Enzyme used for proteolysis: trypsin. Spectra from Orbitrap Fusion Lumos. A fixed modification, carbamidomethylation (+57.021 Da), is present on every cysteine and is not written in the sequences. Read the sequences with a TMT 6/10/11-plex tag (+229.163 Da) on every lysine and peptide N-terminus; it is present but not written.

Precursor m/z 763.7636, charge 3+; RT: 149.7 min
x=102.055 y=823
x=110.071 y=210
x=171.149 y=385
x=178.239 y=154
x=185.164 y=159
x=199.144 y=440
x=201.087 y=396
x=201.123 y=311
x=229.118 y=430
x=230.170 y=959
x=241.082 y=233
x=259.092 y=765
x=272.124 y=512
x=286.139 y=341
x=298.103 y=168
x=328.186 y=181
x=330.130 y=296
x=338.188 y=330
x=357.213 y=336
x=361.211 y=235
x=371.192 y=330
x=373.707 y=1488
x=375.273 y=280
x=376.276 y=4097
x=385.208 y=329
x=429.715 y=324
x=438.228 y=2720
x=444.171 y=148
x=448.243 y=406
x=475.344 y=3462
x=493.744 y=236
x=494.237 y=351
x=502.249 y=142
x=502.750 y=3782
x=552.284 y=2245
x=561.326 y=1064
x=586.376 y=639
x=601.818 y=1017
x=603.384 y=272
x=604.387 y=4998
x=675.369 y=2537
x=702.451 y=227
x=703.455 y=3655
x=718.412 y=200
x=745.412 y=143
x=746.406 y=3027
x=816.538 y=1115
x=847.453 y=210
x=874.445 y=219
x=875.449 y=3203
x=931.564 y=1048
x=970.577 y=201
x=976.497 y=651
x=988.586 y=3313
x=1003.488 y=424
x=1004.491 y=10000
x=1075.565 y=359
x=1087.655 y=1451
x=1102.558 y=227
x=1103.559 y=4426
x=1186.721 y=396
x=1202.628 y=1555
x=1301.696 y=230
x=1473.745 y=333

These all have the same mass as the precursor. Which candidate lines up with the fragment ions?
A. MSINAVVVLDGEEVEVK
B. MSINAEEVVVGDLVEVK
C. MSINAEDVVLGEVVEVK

MSINAEEVVVGDLVEVK, labeled B. The number of matched b and y ions is 9 for A, 20 for B and 13 for C.

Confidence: confident
Peak annotations:
376.276	y1+
475.344	y2+
604.387	y3+
703.455	y4+
816.538	y5+
931.564	y6+
988.586	y7+
1087.655	y8+
1186.721	y9+
361.211	b1+
448.243	b2+
561.326	b3+
675.369	b4+
746.406	b5+
875.449	b6+
1004.491	b7+
1103.559	b8+
1202.628	b9+
1301.696	b10+
1473.745	b12+
586.376	y3-H2O+
970.577	y7-H2O+
718.412	a5+
847.453	a6+
976.497	a7+
1075.565	a8+
171.149	int. VV-CO
199.144	int. VV
201.087	int. AE
201.123	int. SI
229.118	int. EV
241.082	int. EE-H2O
259.092	int. EE
272.124	int. VGD
286.139	int. GDL
328.186	int. EVV
330.130	int. AEE
371.192	int. VVGD
385.208	int. VGDL
444.171	int. NAEE
102.055	Imm-E
230.170	cleaved tag